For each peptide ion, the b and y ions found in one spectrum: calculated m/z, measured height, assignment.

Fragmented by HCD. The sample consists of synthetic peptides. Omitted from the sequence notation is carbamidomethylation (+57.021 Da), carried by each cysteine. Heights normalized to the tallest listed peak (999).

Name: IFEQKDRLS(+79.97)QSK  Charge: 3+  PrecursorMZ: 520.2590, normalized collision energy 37
147.11 : 999 y1
234.14 : 849 y2
261.16 : 440 b2
362.20 : 120 y3
723.34 : 190 y11++
917.48 : 100 b7

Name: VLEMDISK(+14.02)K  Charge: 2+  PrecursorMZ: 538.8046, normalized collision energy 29
147.11 : 40 y1
213.16 : 400 b2
289.22 : 30 y2
342.20 : 130 b3
368.21 : 20 y6++
376.26 : 60 y3
432.73 : 170 y7++
489.27 : 370 y8++
489.34 : 140 y4
588.27 : 40 b5
604.37 : 180 y5
735.41 : 400 y6
864.45 : 999 y7
977.53 : 190 y8

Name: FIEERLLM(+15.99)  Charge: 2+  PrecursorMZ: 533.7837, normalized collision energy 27
166.05 : 130 y1
261.16 : 180 b2
279.14 : 40 y2
390.20 : 20 b3
460.25 : 40 y7++
548.32 : 30 y4
675.35 : 20 b5
677.37 : 140 y5
806.41 : 999 y6
901.51 : 130 b7
919.49 : 90 y7

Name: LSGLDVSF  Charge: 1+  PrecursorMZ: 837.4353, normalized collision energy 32
201.12 : 442 b2
253.12 : 673 y2
258.14 : 810 b3
486.26 : 999 b5
585.32 : 515 b6
672.36 : 326 b7

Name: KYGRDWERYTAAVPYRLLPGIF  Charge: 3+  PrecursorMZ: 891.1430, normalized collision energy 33
166.09 : 500 y1
433.24 : 999 y4
546.27 : 749 b8++
620.32 : 749 b5
749.37 : 500 b12++
798.90 : 749 b13++
869.00 : 500 y15++
1026.56 : 749 y17++
1075.63 : 749 y9

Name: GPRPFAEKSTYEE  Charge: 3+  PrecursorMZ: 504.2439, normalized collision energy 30
148.06 : 999 y1
155.08 : 10 b2
277.10 : 40 y2
278.16 : 20 b5++
311.18 : 180 b3
313.67 : 60 b6++
378.20 : 30 b7++
442.24 : 40 b8++
485.76 : 70 b9++
536.28 : 200 b10++
555.30 : 170 b5
617.81 : 250 b11++
626.34 : 200 b6
682.34 : 180 b12++
755.38 : 400 b7
883.48 : 120 b8
885.38 : 10 y7
970.51 : 30 b9

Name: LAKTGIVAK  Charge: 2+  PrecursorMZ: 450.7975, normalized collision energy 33
147.11 : 669 y1
185.13 : 230 b2
218.15 : 639 y2
244.17 : 60 y5++
313.22 : 60 b3
317.22 : 320 y3
358.74 : 440 y7++
394.26 : 270 y8++
414.27 : 140 b4
430.30 : 70 y4
471.29 : 100 b5
487.32 : 350 y5
584.38 : 220 b6
588.37 : 999 y6
683.45 : 130 b7
716.47 : 569 y7
754.48 : 40 b8
787.50 : 380 y8

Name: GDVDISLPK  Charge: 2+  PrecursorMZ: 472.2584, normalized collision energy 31
147.11 : 70 y1
173.06 : 150 b2
244.17 : 999 y2
272.12 : 60 b3
357.25 : 90 y3
386.23 : 20 y7++
387.15 : 80 b4
444.28 : 270 y4
500.24 : 10 b5
557.37 : 350 y5
672.39 : 819 y6
771.46 : 180 y7

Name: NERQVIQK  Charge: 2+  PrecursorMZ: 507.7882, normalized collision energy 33
147.11 : 420 y1
244.09 : 30 b2
244.17 : 10 y4++
264.63 : 80 b4++
275.17 : 180 y2
314.16 : 90 b5++
370.71 : 20 b6++
386.25 : 50 y6++
388.26 : 90 y3
400.19 : 100 b3
434.74 : 20 b7++
450.77 : 20 y7++
487.32 : 20 y4
528.25 : 290 b4
615.38 : 20 y5
627.32 : 869 b5
740.40 : 999 b6
771.48 : 40 y6
868.46 : 400 b7
900.53 : 20 y7

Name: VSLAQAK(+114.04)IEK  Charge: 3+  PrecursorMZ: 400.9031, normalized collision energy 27
147.11 : 320 y1
187.11 : 400 b2
276.16 : 250 y2
300.19 : 70 b3
316.19 : 20 y4++
351.71 : 40 y5++
371.23 : 110 b4
389.24 : 420 y3
406.73 : 210 b7++
415.74 : 120 y6++
451.26 : 420 y7++
499.29 : 120 b5
507.80 : 180 y8++
527.80 : 20 b9++
551.32 : 220 y9++
570.32 : 40 b6
631.38 : 460 y4
702.41 : 999 y5
812.46 : 90 b7
830.47 : 589 y6
901.51 : 999 y7

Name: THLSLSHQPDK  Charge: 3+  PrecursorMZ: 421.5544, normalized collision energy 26
147.11 : 330 y1
239.11 : 999 b2
244.13 : 20 y4++
262.14 : 100 y2
312.66 : 190 y5++
320.18 : 20 b6++
352.20 : 250 b3
356.17 : 120 y6++
359.19 : 460 y3
388.71 : 100 b7++
412.72 : 120 y7++
439.23 : 140 b4
452.74 : 260 b8++
456.23 : 370 y8++
487.25 : 100 y4
501.26 : 10 b9++
512.77 : 639 y9++
552.31 : 50 b5
558.78 : 140 b10++
581.30 : 60 y10++
624.31 : 120 y5
639.35 : 120 b6
711.34 : 200 y6
776.40 : 50 b7
824.43 : 100 y7
904.46 : 30 b8
911.46 : 110 y8

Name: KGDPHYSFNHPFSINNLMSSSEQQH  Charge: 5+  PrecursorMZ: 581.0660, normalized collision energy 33
156.08 : 789 y1
186.12 : 20 b2
268.13 : 40 b5++
301.15 : 709 b3
314.64 : 20 y5++
349.67 : 20 b6++
358.15 : 30 y6++
393.18 : 20 b7++
401.67 : 20 y7++
412.19 : 60 y3
476.55 : 20 b12+++
505.57 : 140 b13+++
523.74 : 10 b9++
535.26 : 70 b5
541.24 : 70 y4
543.26 : 10 b14+++
581.27 : 999 b15+++
592.27 : 130 b10++
619.28 : 70 y16+++
628.27 : 150 y5
640.79 : 30 b11++
657.30 : 40 y17+++
698.33 : 30 b6
706.32 : 10 y18+++
714.33 : 80 b12++
715.30 : 150 y6
735.33 : 10 y19+++
757.84 : 110 b13++
802.33 : 350 y7
814.39 : 90 b14++
871.41 : 340 b15++
928.43 : 150 b16++
933.37 : 120 y8
1046.47 : 30 b9
1183.53 : 60 b10

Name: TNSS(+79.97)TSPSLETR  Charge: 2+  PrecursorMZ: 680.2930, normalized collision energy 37
175.12 : 260 y1
216.10 : 490 b2
276.17 : 430 y2
303.13 : 130 b3
351.69 : 30 y6++
405.21 : 170 y3
518.29 : 110 y4
605.33 : 180 y5
702.38 : 999 y6
789.41 : 40 y7
890.46 : 40 y8
1057.46 : 40 y9
1144.49 : 40 y10